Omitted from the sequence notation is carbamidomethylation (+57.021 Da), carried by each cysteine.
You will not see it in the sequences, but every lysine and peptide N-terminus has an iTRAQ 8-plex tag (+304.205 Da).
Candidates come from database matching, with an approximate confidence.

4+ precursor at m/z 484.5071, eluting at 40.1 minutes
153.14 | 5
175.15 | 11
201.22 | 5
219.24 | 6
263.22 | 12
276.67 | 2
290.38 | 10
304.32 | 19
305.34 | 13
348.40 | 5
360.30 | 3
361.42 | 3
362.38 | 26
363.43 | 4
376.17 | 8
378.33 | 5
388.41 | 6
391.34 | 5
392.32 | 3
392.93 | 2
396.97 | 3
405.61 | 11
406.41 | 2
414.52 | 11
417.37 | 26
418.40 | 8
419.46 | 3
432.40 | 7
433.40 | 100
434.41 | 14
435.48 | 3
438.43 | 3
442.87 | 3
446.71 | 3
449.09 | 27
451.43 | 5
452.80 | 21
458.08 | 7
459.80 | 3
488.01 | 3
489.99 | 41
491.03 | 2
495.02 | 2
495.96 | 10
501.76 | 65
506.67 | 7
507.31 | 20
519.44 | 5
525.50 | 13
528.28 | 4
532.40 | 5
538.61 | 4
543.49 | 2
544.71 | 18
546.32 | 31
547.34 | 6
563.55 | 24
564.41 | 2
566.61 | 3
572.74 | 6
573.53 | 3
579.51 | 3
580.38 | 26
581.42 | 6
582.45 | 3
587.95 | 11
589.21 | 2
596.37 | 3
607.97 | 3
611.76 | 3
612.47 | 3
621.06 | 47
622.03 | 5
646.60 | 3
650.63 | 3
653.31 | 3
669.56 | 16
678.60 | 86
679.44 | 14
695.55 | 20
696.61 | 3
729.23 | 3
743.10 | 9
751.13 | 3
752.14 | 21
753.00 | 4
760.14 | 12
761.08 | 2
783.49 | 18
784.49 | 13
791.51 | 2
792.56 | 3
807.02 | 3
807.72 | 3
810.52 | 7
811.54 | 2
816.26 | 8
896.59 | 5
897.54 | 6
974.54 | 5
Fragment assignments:
y(1): 175.15
y(2): 304.32
y(3): 417.37
y(4): 546.32
y(5)++: 489.99
y(6)++: 563.55
y(7)++: 621.06
y(7)+++: 414.52
y(8)++: 678.60
y(8)+++: 452.80
y(9)++: 752.14
y(9)+++: 501.76
y(10)+++: 525.50
b(1): 362.38
b(2): 433.40
b(3): 580.38
b(5): 810.52
b(8)++: 760.14
y(8)-H2O++: 669.56
y(9)-H2O++: 743.10
b(4) or b(7)++: 695.55
b(1) iso1: 363.43
y(3) iso1: 418.40
b(2) iso1: 434.41
y(4) iso1: 547.34
b(3) iso1: 581.42
b(5) iso1: 811.54
Plausible peptides:
1. GAFDDM[Oxidation]KELER | confident
Modifications: oxidation on M6 | Calculated mass: 1934.0029 Da | Precursor error: -1.9 ppm | Matched intensity: 62% | Backbone bonds with an ion: 10 of 10 | Precursor neutral mass: 1933.999 Da

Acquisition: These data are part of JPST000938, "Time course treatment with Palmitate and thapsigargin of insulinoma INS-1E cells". The sample was prepared from Rattus rattus. Recorded for this sample: material: INS-1E insulinoma cells; strain: INS-1E. Enzyme: trypsin. For these measurements the instrument was LTQ Orbitrap Velos and fragmentation was done by CID. Expect fragment mass errors of up to 0.5 m/z.